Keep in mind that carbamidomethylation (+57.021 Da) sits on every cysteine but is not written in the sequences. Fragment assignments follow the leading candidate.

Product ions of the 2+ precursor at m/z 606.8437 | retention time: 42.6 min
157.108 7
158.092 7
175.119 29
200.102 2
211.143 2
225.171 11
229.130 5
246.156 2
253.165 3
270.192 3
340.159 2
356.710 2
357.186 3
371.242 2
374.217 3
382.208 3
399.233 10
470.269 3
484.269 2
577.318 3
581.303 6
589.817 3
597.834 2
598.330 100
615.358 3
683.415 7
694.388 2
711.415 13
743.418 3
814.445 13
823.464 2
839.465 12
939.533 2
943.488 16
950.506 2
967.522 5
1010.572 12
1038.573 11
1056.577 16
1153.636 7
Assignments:
175.119: y1
246.156: y2
374.217: y3
615.358: y5
743.418: y6
814.445: y7
943.488: y8
1056.577: y9
270.192: b2
399.233: b3
470.269: b4
598.330: b5
711.415: b6
839.465: b7
967.522: b8
484.269: b8 2+
1038.573: b9
157.108: y1-H2O
158.092: y1-NH3
229.130: y2-NH3
357.186: y3-NH3
253.165: b2-NH3
382.208: b3-NH3
581.303: b5-NH3
694.388: b6-NH3
950.506: b8-NH3
371.242: a3
683.415: a6
939.533: a8
1010.572: a9
597.834: parent-H2O 2+
200.102: internal AQ
Possible peptides:
- RLEAQLQQAR - 0.99
Modified residues: none; Formula: C50H89N19O16; Monoisotopic mass: 1211.6735 Da; Mass error: -0.5 ppm; Explained intensity: 91%; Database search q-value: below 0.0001; Residues the ladder does not order: none

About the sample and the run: The sample material stems from Pseudomonas aeruginosa PAO1. Proteomic study of how zinc availability affects Pseudomonas aeruginosa, comparing cultures grown in M9 minimal medium with or without 14.2 µM added Zn2+. Strain MPAO1 and a cntM knockout unable to make the zinc-complexing metabolite pseudopaline were used, with biological triplicates analysed by both DDA and DIA. Sample conditions: material: cells; medium: M9 minimal medium; time: 16 h (mid-log phase). Digestion protease: trypsin. For these measurements the instrument was Q Exactive.